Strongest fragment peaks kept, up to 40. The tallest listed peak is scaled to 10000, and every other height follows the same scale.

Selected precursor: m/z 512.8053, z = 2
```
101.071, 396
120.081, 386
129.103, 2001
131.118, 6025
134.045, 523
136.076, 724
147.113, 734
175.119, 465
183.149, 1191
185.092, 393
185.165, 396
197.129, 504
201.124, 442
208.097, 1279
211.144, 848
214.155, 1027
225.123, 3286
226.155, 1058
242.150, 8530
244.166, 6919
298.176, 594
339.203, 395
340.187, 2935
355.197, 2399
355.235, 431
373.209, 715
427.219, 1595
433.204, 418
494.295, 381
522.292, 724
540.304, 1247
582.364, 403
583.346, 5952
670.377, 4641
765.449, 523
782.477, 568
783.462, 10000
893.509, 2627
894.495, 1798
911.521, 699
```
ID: LQLSPIQ(+0.98)PK
Confidence: 99%
Modified residues: deamidation on Q7; Calculated monoisotopic mass: 1023.5964 Da; Error: -0.4 ppm; Backbone bonds with an ion: 7 of 8; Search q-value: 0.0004; From protein: Variant surface glycoprotein MITAT 1.2 (P26332); Position in protein: 173-181; Taxon: Trypanosoma brucei; Measured neutral mass: 1023.596 Da; Stretches of unproven order: P5-I6
Assignments:
m/z 101.07: imm(Q)
m/z 129.10: y_1-H2O
m/z 147.11: y_1
m/z 183.15: int. PI-CO
m/z 185.09: int. SP
m/z 201.12: int. LS
m/z 211.14: int. PI
m/z 214.16: a_2
m/z 225.12: b_2-NH3
m/z 226.16: y_2-H2O
m/z 242.15: b_2
m/z 244.17: y_2
m/z 298.18: int. LSP
m/z 340.19: int. PIQ(+0.98)
m/z 355.20: y_3-H2O
m/z 355.24: b_3
m/z 373.21: y_3
m/z 427.22: int. SPIQ(+0.98)
m/z 522.29: b_5-NH3
m/z 583.35: y_5
m/z 670.38: y_6
m/z 765.45: y_7-H2O
m/z 783.46: y_7
m/z 893.51: y_8-H2O
m/z 894.50: y_8-NH3
m/z 911.52: y_8

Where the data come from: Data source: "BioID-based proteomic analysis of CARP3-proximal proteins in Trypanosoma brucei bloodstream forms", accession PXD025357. This one is from Trypanosoma brucei. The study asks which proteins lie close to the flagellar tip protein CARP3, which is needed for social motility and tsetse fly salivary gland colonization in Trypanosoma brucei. Experimental condition: material: cells; time: bloodstream form. The digesting enzyme was trypsin. Spectra from Q Exactive. Where isotope peaks gave a fragment's charge, it was converted to its singly charged m/z.